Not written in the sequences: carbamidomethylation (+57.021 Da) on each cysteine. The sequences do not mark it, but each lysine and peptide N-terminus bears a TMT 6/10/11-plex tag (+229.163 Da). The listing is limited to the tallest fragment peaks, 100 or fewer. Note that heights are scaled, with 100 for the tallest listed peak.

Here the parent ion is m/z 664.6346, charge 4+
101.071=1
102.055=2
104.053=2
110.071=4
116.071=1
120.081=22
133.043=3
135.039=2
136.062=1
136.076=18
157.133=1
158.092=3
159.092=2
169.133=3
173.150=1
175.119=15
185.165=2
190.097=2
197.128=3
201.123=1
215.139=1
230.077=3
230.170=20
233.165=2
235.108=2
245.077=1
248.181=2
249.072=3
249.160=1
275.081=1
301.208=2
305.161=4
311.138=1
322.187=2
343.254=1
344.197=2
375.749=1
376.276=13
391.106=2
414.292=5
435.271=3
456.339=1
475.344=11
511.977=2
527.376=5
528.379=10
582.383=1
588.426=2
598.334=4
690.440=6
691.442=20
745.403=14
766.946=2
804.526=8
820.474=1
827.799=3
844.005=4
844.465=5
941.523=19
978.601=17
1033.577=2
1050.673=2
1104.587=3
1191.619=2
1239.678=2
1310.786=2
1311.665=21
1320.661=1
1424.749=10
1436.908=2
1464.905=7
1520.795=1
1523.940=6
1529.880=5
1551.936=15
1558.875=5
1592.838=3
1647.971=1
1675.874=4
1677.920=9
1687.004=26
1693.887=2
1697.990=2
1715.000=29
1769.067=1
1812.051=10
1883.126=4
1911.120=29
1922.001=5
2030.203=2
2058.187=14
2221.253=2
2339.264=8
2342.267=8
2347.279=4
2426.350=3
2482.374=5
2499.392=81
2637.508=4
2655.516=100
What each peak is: [(175.12, "y1+"), (322.19, "y2+"), (435.27, "y3+"), (598.33, "y4+"), (745.40, "y5+"), (844.47, "y6+"), (941.52, "y7+"), (1104.59, "y8+"), (1191.62, "y9+"), (1320.66, "y10+"), (1677.92, "y11+"), (375.75, "b2++"), (978.60, "b4+"), (1464.91, "b6+"), (1551.94, "b7+"), (1715.00, "b8+"), (1812.05, "b9+"), (1911.12, "b10+"), (2058.19, "b11+"), (2221.25, "b12+"), (827.80, "b14+++"), (158.09, "y1-NH3+"), (305.16, "y2-NH3+"), (1436.91, "a6+"), (1523.94, "a7+"), (1687.00, "a8+"), (1883.13, "a10+"), (2030.20, "a11+"), (2655.52, "precursor+"), (344.20, "internal PVF"), (102.06, "immonium E"), (120.08, "immonium F"), (136.08, "immonium Y"), (230.17, "cleaved tag")]
Ranking:
- YKLDKESYPVFYLFR (99%)
PTMs: only the fixed ones | Molecular formula: C121[13C]12H198N23[15N]3O30 | Monoisotopic mass: 2654.5081 Da | Precursor error: +0.5 ppm | Share of listed intensity explained: 56% | Bond coverage: 12 of 14 | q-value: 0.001 | Species: Homo sapiens

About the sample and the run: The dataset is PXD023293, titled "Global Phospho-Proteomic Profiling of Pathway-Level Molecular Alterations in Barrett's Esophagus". Source organism: Homo sapiens. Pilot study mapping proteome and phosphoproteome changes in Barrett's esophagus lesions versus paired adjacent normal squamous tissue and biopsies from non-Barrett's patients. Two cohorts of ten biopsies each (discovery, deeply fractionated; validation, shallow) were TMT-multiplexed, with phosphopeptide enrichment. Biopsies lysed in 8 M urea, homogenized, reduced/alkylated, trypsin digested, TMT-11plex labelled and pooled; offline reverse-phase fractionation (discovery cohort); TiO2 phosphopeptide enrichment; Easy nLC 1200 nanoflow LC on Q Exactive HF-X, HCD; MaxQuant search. Sample conditions: material: esophageal biopsy; multiplexed: Barrett's esophagus, paired adjacent normal and non-Barrett's control biopsies. Digest: trypsin. Note that the instrument was Q Exactive HF-X. Note that fragments of known charge are reported as if singly charged.